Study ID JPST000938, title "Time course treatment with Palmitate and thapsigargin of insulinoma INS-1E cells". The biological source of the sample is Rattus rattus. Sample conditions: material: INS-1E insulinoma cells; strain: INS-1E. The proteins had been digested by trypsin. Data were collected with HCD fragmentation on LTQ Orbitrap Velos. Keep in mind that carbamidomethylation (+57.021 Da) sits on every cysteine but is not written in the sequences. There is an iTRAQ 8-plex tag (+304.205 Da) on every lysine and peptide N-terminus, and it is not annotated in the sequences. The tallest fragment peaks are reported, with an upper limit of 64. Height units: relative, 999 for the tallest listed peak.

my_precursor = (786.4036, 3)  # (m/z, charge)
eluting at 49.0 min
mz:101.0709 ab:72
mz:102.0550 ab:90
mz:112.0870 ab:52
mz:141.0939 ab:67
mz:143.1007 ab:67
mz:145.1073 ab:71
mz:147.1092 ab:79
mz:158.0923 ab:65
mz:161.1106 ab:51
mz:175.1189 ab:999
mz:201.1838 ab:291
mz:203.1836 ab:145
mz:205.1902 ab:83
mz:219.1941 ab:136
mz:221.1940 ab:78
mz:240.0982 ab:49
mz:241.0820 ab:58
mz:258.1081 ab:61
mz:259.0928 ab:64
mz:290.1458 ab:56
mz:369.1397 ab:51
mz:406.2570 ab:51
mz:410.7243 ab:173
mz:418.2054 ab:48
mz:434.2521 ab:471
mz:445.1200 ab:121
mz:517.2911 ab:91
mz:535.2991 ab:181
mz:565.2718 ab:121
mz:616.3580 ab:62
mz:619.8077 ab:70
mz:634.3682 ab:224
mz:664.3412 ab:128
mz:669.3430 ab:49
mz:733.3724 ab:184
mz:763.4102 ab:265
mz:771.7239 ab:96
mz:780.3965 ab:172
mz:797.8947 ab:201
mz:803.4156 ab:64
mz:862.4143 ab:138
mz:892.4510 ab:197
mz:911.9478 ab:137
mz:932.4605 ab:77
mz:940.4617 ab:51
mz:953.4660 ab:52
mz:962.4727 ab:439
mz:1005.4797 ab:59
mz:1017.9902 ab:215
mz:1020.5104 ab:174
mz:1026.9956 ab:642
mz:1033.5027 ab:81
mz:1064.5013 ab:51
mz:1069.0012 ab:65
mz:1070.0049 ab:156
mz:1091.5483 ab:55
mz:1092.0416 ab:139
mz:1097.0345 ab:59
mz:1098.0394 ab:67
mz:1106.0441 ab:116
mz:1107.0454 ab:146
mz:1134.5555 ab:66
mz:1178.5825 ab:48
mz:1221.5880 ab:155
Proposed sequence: ETVEEQVSTTERVFQDR 99%
Mods: only the fixed ones
Calculated mass: 2356.1813 Da
Error: +3.2 ppm
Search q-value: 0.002
From protein: Cullin-4A (Cul4a, B2RYJ3)
Location: 676-692
Neutral mass: 2356.189 Da
Residues whose order the peaks leave open: S8-E11
Fragment assignments:
ion	m/z
y1	175.1189
y2	290.1458
y3	418.2054
y4	565.2718
y5	664.3412
y6(2+)	410.7243
y10(2+)	619.8077
y11(2+)	669.3430
y12(2+)	733.3724
y13(2+)	797.8947
y14(2+)	862.4143
y15(2+)	911.9478
y16(2+)	962.4727
b1	434.2521
b2	535.2991
b3	634.3682
b4	763.4102
b5	892.4510
b6	1020.5104
b16(2+)	1092.0416
y1-17	158.0923
y6-17	803.4156
y7-17	932.4605
y8-17	1033.5027
y9-17	1134.5555
y10-17	1221.5880
y16-18(2+)	953.4660
b2-18	517.2911
b3-18	616.3580
a1	406.2570
precursor-18(3+)	780.3965
EQ-18 internal	240.0982
EE-18 internal	241.0820
EQ internal	258.1081
EE internal	259.0928
immonium Q	101.0709
immonium E	102.0550
immonium R-17	112.0870